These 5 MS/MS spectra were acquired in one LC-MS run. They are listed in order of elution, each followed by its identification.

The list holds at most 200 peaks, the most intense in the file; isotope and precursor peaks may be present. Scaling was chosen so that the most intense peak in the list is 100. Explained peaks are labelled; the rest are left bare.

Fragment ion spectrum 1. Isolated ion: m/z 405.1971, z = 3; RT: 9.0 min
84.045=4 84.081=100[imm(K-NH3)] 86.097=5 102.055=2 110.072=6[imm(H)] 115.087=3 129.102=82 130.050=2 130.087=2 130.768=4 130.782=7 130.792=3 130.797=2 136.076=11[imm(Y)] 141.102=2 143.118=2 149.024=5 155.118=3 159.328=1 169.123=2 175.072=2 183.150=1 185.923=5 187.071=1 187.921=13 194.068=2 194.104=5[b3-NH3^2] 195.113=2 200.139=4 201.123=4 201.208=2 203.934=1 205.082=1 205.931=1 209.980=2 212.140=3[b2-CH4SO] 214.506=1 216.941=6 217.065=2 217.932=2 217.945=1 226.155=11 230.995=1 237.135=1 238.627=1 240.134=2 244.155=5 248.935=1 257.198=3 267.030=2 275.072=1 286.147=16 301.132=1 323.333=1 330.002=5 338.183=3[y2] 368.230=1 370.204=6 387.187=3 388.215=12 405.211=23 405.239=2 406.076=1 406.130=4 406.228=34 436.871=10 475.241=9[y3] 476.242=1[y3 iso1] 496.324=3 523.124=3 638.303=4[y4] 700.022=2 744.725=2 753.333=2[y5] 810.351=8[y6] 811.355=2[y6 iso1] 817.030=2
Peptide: KM(+15.99)KGDYHRY, strong
PTMs: oxidation on M2 | Explained intensity: 31% | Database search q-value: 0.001 | Precursor neutral mass: 1212.569 Da

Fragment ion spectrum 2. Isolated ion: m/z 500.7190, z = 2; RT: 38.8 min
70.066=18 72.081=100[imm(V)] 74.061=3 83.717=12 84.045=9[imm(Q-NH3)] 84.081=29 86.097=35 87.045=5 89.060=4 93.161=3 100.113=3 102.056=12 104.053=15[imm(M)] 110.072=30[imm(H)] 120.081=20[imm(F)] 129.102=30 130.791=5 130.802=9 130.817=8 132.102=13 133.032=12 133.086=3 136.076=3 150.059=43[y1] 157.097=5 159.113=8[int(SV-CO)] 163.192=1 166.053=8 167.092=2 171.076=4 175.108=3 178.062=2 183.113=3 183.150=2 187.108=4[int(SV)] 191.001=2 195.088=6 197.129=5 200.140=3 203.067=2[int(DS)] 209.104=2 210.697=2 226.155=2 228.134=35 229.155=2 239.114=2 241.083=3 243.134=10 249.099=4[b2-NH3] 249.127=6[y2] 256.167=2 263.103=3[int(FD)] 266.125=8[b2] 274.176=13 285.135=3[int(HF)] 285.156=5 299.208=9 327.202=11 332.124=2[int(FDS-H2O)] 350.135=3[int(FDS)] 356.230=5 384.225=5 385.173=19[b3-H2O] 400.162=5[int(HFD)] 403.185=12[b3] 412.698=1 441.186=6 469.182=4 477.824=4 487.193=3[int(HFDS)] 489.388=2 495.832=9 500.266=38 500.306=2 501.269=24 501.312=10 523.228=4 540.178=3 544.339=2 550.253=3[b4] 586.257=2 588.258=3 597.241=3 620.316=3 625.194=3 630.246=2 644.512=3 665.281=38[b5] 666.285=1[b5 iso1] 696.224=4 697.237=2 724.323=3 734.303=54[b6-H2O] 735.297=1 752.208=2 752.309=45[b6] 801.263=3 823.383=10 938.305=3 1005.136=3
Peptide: HQHFDSVM, very strong
PTMs: none | Explained intensity: 46% | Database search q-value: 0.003 | Precursor neutral mass: 999.423 Da

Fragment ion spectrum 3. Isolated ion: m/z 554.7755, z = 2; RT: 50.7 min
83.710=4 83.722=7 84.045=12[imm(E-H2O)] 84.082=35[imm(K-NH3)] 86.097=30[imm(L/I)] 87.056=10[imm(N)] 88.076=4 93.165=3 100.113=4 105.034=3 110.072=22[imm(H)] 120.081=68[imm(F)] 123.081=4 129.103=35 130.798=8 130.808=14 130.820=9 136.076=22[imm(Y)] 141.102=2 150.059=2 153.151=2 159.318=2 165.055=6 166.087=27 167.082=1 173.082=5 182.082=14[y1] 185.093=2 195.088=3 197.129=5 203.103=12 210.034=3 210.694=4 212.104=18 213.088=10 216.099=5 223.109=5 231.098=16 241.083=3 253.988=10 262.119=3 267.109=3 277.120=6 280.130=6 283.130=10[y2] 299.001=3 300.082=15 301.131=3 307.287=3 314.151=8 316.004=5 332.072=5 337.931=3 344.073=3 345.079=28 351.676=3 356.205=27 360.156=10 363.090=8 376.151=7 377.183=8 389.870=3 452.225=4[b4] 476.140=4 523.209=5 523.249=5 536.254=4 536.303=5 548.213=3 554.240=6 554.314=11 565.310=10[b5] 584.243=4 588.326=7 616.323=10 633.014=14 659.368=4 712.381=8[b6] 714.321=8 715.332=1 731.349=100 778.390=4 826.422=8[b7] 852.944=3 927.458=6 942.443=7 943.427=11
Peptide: KGHEIFNTY, very strong
PTMs: none | Explained intensity: 29% | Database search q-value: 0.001 | Precursor neutral mass: 1107.536 Da

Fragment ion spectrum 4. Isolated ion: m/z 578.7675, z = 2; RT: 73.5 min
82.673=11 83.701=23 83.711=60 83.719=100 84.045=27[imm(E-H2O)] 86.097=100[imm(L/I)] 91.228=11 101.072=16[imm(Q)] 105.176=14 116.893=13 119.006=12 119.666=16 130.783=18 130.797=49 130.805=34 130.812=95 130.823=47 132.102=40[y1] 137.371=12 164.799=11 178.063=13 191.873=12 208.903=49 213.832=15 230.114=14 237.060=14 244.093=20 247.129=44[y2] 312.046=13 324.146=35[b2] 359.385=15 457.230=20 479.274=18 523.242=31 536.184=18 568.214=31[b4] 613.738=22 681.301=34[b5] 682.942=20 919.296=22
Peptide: WHEDITQDL, very strong
PTMs: none | Explained intensity: 28% | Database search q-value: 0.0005 | Precursor neutral mass: 1155.520 Da

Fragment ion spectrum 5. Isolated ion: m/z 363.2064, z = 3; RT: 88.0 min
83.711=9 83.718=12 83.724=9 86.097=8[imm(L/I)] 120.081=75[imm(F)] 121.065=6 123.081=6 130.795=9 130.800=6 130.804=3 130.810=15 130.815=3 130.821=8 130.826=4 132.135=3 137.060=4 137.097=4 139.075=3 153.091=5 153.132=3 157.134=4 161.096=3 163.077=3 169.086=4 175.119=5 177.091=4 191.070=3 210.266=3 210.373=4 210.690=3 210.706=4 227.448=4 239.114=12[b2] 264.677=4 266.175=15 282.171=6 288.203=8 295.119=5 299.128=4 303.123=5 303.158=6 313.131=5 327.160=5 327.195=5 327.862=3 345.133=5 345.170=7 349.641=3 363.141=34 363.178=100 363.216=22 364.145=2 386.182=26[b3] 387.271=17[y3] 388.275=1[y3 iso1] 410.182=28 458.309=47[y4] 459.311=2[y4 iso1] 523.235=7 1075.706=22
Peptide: THFPFAIRV, very strong
PTMs: none | Explained intensity: 29% | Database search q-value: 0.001 | Precursor neutral mass: 1086.597 Da

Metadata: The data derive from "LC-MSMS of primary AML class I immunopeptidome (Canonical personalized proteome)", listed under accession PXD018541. Biological source: Homo sapiens. Recorded for this sample: material: leukemic blasts; clinical group: acute myeloid leukemia; extract: MHC class I peptides. No protease digestion was performed before the peptides were measured. Spectra from Q Exactive HF.